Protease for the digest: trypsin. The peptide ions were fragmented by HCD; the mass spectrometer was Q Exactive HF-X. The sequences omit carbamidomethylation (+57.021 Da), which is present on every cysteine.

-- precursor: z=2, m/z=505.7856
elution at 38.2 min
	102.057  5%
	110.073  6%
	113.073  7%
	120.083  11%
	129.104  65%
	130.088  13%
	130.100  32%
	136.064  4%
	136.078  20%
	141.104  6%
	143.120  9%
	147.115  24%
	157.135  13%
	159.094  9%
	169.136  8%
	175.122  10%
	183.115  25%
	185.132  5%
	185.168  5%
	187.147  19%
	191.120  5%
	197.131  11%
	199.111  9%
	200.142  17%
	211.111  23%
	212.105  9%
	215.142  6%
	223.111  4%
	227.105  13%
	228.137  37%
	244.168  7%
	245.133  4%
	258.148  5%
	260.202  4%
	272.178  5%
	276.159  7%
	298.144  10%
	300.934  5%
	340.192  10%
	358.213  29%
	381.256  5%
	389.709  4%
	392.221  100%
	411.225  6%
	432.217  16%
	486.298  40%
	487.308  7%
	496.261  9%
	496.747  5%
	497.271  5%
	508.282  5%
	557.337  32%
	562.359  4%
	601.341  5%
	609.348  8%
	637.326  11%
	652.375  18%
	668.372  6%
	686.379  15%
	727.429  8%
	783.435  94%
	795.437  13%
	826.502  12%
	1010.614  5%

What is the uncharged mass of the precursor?
The neutral mass is 1009.557 Da, from (m/z − 1.00728) × 2.

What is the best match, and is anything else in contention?
#1 INPEAPLEK (prob. 99%)

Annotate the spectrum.
102.057: E immonium; 129.104: y(1)-H2O; 130.088: y(1)-NH3; 147.115: y(1); 199.111: internal PE-CO; 200.142: a(2); 211.111: b(2)-NH3; 212.105: internal NP; 227.105: internal PE; 228.137: b(2); 258.148: y(2)-H2O; 276.159: y(2); 298.144: internal PEA; 340.192: internal PLE; 392.221: y(7)++; 486.298: y(4); 497.271: prec-NH3++; 508.282: internal PEAPL; 557.337: y(5); 637.326: internal PEAPLE; 668.372: y(6)-H2O; 686.379: y(6); 783.435: y(7)

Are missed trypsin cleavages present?
No.

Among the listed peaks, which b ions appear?
b2.

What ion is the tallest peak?
m/z 392.221 corresponds to y(7)++, i.e. the last 7 residues (PEAPLEK), charge 2+.

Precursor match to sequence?
Against the calculated m/z of 505.7795, the error is +12.1 ppm.